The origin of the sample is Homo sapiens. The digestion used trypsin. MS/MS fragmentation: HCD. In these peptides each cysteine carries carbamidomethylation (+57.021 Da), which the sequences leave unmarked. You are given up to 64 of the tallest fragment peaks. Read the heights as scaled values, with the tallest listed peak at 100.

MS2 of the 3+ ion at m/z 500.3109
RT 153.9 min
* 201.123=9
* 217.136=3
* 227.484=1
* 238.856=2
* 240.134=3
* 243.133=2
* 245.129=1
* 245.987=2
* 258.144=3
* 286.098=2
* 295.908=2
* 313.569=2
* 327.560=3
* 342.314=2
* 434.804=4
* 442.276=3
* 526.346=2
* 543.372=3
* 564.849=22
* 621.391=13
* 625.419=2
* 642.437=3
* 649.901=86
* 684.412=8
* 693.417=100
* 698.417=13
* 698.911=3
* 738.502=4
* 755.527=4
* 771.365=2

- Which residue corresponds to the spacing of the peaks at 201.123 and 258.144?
  Subtraction gives 57.021, which matches the residue mass of glycine (G) (57.021).

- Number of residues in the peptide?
  The peptide has 13 residues.

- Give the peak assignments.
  {"201.123": "b2", "240.134": "b3-H2O", "243.133": "internal LE", "258.144": "b3", "434.804": "y7^2", "526.346": "y4-NH3", "543.372": "y4", "564.849": "y9^2", "621.391": "y10^2", "625.419": "y5-NH3", "642.437": "y5", "649.901": "y11^2", "684.412": "y12-H2O^2", "693.417": "y12^2", "738.502": "y6-NH3", "755.527": "y6"}

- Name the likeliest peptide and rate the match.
  LSGLEMLLVVIRR
Match confidence: high, 99%

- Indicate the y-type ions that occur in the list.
  y4, y5, y6, y7, y9, y10, y11 and y12.